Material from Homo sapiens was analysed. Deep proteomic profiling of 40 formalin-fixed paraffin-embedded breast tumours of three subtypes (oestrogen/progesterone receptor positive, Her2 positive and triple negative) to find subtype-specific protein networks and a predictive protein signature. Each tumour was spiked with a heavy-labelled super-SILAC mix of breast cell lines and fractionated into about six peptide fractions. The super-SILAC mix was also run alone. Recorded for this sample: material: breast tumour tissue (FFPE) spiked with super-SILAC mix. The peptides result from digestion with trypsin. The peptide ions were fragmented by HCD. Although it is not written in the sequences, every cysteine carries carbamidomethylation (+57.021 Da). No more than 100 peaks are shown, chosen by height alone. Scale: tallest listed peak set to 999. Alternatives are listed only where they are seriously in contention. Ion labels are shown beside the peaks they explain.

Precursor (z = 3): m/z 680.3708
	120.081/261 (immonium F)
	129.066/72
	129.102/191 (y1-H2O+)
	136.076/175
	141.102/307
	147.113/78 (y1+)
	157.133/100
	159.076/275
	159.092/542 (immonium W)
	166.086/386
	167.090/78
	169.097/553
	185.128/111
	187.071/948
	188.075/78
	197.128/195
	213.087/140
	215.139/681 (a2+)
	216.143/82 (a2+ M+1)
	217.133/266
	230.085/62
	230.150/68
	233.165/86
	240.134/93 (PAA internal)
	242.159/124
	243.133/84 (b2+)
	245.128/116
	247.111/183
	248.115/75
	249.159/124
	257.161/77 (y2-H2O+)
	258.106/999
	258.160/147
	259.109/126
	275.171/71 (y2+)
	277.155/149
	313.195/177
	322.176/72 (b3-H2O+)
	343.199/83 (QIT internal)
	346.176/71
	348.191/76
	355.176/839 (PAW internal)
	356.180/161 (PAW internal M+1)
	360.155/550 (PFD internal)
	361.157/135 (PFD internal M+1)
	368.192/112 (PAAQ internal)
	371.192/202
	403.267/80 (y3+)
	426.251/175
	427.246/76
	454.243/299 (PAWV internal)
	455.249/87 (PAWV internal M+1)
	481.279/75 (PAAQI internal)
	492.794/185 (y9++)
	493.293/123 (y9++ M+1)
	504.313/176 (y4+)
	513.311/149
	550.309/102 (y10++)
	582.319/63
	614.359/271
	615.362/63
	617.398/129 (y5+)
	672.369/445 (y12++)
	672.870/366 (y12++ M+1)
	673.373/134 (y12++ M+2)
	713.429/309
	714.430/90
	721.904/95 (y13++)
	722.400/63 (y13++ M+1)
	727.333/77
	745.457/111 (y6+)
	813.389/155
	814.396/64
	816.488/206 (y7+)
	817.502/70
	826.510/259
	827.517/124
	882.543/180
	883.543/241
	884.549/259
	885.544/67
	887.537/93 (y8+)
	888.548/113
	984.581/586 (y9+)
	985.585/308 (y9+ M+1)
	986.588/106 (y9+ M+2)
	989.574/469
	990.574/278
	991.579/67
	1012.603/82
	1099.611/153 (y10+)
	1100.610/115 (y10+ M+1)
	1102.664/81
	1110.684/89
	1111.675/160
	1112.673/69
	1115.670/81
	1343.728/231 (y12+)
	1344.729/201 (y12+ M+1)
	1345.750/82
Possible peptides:
- EIPAWVPFDPAAQITKQK (confidence 99%)
Formula: C96H147N23O26
Monoisotopic mass: 2038.0888 Da
Matched intensity: 44%
Order taken from the database: E1-I2, P3-W5, P7-F8